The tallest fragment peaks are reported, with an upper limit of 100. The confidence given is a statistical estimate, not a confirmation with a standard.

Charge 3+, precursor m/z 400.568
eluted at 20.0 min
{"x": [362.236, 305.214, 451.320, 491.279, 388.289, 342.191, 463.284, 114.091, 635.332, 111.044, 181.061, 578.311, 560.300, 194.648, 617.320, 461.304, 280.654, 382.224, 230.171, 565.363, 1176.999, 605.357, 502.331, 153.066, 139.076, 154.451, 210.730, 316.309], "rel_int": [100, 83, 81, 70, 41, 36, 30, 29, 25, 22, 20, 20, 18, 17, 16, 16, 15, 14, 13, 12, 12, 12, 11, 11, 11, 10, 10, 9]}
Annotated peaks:
mz,ion
451.32,y1
565.36,y3
362.24,b1
635.33,b4
617.32,b4-H2O
305.21,whole tag
Peptide call: [+304.2071]-GDGTGGK[+304.2071] (50%); else [+304.2071]-SDAGGGK[+304.2071] (30%); else [+304.2071]-GDTGGGK[+304.2071] (5%); else something else (15%)

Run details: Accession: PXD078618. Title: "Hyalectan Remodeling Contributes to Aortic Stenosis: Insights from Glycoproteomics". The biological source of the sample is Homo sapiens. Glycoproteomic profiling of human aortic valve leaflets to study extracellular matrix and proteoglycan (hyalectan) remodeling in calcific aortic valve disease. Control valves from transplant donors were compared with noncalcified and calcified regions of diseased valves, multiplexed by TMTpro labelling with a pooled reference channel. Conditions of this sample: material: aortic valve leaflet; extract: guanidine HCl extract, glycopeptide enriched (HILIC-Z); multiplexed groups: control valve, noncalcified and calcified regions of diseased valve, pooled reference. Proteolytic enzyme: trypsin. Acquisition: HCD on Orbitrap Ascend.